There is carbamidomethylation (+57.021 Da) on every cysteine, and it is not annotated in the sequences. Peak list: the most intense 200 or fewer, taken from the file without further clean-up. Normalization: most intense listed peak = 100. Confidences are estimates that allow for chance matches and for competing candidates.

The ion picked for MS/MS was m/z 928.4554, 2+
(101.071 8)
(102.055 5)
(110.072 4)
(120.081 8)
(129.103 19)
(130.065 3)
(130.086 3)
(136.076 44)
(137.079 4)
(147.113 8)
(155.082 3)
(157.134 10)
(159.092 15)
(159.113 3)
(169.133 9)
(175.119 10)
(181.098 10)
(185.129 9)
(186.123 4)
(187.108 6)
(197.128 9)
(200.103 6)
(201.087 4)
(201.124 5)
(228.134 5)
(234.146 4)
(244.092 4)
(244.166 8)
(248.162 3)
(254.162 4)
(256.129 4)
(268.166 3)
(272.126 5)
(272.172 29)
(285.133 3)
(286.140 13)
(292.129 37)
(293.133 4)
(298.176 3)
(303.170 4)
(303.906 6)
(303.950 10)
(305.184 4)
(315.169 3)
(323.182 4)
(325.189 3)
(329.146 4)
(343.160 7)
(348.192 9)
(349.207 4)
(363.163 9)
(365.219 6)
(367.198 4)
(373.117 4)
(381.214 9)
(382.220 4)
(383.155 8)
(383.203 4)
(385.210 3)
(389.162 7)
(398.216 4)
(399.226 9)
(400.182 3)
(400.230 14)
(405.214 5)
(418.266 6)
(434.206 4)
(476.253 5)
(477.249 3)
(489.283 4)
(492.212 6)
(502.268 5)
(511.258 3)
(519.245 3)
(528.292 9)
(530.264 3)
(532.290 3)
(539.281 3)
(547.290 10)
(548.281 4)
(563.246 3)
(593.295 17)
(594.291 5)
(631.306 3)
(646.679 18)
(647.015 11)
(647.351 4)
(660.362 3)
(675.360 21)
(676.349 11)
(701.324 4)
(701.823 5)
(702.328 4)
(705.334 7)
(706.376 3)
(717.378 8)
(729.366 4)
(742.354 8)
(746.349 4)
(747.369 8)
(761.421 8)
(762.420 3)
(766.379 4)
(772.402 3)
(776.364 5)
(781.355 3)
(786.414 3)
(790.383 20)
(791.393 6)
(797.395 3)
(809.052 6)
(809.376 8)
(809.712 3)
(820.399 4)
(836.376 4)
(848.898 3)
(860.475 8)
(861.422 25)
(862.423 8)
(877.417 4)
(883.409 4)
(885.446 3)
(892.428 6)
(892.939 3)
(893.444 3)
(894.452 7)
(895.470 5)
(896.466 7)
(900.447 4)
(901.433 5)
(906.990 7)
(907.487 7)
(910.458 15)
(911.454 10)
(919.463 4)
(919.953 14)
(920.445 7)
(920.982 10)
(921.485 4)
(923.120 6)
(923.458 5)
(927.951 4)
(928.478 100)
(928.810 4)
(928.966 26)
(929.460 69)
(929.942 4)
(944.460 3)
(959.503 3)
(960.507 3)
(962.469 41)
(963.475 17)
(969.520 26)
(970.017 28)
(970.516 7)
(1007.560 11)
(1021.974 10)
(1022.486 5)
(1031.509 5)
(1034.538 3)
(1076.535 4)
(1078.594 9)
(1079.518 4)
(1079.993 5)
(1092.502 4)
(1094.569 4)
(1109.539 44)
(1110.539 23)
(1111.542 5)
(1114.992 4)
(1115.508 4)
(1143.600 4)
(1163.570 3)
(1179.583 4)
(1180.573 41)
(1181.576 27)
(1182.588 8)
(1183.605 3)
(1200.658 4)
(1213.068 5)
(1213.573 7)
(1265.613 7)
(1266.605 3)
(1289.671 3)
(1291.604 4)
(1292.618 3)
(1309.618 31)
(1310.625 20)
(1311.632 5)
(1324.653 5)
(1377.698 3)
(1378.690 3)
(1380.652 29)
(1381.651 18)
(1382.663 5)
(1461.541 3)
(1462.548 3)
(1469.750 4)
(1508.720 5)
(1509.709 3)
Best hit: ALYQAEAFTADFQQPR
Confidence: 99%
PTMs: none
Precursor error: +3.3 ppm
Matched intensity: 41%
Protein's organism: Mus musculus
Neutral mass: 1854.896 Da
What each peak is:
- 101.07: immonium Q
- 102.06: immonium E
- 120.08: immonium F
- 136.08: immonium Y
- 137.08: immonium Y M+1
- 157.13: a2
- 175.12: y1
- 185.13: b2
- 200.10: internal-QA
- 201.09: internal-AE
- 254.16: y2-H2O
- 272.13: internal-AEA
- 272.17: y2
- 292.13: internal-YQ
- 293.13: internal-YQ M+1
- 329.15: internal-QAE
- 348.19: b3
- 382.22: y3-H2O
- 383.20: y3-NH3
- 400.18: internal-QAEA
- 400.23: y3
- 405.21: internal-LYQ
- 476.25: b4
- 492.21: internal-YQAE
- 511.26: y4-NH3
- 528.29: y4
- 530.26: b5-NH3
- 547.29: b5
- 675.36: y5
- 729.37: b7-H2O
- 746.35: y13-NH3++
- 747.37: b7
- 790.38: y6
- 791.39: y6 M+1
- 861.42: y7
- 862.42: y7 M+1
- 877.42: b8-NH3
- 919.95: precursor-NH3++
- 944.46: y8-H2O
- 962.47: y8
- 963.48: y8 M+1
- 1092.50: y9-NH3
- 1109.54: y9
- 1110.54: y9 M+1
- 1111.54: y9 M+2
- 1180.57: y10
- 1181.58: y10 M+1
- 1182.59: y10 M+2
- 1291.60: y11-H2O
- 1292.62: y11-H2O M+1
- 1309.62: y11
- 1310.63: y11 M+1
- 1311.63: y11 M+2
- 1380.65: y12
- 1381.65: y12 M+1
- 1382.66: y12 M+2
- 1508.72: y13

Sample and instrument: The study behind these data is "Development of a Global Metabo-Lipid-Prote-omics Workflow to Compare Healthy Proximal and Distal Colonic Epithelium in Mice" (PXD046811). In terms of species, the sample is from Mus musculus. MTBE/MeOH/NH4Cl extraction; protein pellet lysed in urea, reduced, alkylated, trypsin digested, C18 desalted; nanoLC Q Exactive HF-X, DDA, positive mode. Sample details: genotype: wild type; health: healthy. The digestion used trypsin. How were the spectra acquired? On Q Exactive HF-X, using HCD.